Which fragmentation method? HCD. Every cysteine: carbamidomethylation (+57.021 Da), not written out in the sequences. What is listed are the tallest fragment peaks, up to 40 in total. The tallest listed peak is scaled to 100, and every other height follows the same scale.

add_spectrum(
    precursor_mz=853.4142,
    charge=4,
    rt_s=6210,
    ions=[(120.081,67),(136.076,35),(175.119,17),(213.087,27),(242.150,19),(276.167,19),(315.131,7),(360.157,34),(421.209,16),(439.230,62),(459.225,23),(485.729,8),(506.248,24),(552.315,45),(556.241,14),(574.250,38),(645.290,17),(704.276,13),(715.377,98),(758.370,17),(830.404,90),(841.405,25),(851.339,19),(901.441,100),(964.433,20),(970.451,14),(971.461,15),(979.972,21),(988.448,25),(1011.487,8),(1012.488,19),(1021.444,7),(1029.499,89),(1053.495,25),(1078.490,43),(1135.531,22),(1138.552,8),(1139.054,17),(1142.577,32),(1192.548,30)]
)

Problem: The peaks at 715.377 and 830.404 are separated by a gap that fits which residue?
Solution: The separation is 115.027, consistent with aspartate (D) at residue mass 115.027.

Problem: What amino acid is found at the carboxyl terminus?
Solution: Arginine [R].

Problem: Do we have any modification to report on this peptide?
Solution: No modifications to list.

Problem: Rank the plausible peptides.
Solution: PDFVDALTEFGIFSEEDKDIIQADYLYTR
Chance of being right: 0.99
Also possible: none close

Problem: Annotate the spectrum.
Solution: immonium F 120.081 | immonium Y 136.076 | y1+ 175.119 | b2+ 213.087 | IQ internal 242.150 | y2+ 276.167 | QAD internal 315.131 | b3+ 360.157 | y3+ 439.230 | b4+ 459.225 | y8-H2O++ 506.248 | y4+ 552.315 | b5-H2O+ 556.241 | b5+ 574.250 | b6+ 645.290 | y5+ 715.377 | b7+ 758.370 | y6+ 830.404 | b8-H2O+ 841.405 | y7+ 901.441 | b9-H2O+ 970.451 | y16-NH3++ 971.461 | y16++ 979.972 | y8-H2O+ 1011.487 | y8+ 1029.499 | y17++ 1053.495 | b19++ 1078.490 | b10+ 1135.531 | y19++ 1138.552 | y19++ M+1 1139.054 | y9+ 1142.577 | b11+ 1192.548